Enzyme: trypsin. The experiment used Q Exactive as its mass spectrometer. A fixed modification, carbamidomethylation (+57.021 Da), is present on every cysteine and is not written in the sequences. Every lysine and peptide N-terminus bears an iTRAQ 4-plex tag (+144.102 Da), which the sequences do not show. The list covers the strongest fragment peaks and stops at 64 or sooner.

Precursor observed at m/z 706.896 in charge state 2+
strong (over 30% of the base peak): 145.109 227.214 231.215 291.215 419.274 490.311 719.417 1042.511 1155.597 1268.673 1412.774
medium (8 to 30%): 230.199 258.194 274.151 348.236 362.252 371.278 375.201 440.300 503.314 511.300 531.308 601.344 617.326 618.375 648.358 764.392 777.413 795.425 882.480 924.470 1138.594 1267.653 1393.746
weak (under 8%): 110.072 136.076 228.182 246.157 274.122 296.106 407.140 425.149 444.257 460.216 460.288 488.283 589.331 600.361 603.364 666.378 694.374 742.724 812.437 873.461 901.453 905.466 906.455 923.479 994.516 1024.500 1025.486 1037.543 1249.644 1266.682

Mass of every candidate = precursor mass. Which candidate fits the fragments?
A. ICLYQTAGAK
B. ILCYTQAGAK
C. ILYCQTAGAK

Option B.

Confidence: 99%
Peak assignments:
136.076: imm. Y
145.109: tag ion
230.199: a1
258.194: b1
274.122: internal LC
291.215: y1
362.252: y2
371.278: b2
407.140: internal CYT-H2O
419.274: y3
425.149: internal CYT
490.311: y4
503.314: a3
531.308: b3
601.344: y5-NH3
618.375: y5
666.378: a4
694.374: b4
719.417: y6
777.413: b5-H2O
795.425: b5
882.480: y7
905.466: b6-H2O
906.455: b6-NH3
923.479: b6
994.516: b7
1024.500: y8-H2O
1025.486: y8-NH3
1042.511: y8
1155.597: y9
1412.774: precursor
Probably mixed in: ETLEFHYGK, charge 2, m/z 706.37; its peaks: y2 348.236, b2 375.201, b3 488.283, y3 511.300, b4 617.326, y4 648.358, b5 764.392, b6 901.453, y6 924.470